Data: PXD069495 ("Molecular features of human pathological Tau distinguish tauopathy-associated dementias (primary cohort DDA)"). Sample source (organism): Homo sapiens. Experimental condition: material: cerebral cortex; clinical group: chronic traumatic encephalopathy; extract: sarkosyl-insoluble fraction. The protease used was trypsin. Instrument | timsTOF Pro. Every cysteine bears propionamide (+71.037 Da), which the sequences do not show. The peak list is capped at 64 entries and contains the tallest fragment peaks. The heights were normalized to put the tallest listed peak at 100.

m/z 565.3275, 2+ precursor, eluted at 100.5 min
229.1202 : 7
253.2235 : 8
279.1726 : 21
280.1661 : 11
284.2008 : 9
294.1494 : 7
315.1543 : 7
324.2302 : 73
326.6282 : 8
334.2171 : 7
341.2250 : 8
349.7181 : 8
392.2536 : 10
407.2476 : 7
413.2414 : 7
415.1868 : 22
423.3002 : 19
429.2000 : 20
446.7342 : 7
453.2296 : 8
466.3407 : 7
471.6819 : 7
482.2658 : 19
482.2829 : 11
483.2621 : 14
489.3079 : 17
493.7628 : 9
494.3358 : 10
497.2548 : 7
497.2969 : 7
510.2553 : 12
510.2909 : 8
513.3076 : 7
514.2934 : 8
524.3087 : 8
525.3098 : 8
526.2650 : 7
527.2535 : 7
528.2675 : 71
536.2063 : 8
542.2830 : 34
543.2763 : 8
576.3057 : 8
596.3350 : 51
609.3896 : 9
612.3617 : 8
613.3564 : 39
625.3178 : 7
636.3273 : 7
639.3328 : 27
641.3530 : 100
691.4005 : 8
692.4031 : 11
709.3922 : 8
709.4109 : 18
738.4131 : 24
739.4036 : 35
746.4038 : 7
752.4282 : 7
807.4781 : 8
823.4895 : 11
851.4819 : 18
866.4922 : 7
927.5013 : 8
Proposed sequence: LVAEDIPLLF
Match confidence: very strong, 99%
Mods: none
Molecular formula: C55H88N10O15
Mass error: -2.3 ppm
Matched intensity: 45%
Protein match: Cytoplasmic dynein 1 heavy chain 1 (DYNC1H1, Q14204)
Residues: 2149-2158
Species: Homo sapiens
Precursor neutral mass: 1128.640 Da
Cleavage: one end was not made by the enzyme
Labelled peaks: y2 at 279.17, y3 at 392.25, y4 at 489.31, b3 at 284.20, b4 at 413.24, b5 at 528.27, b6 at 641.35, b7 at 738.41, b8 at 851.48, b5-H2O at 510.26, a6 at 613.36, internal IPL at 324.23, internal VAED at 415.19, internal AEDI at 429.20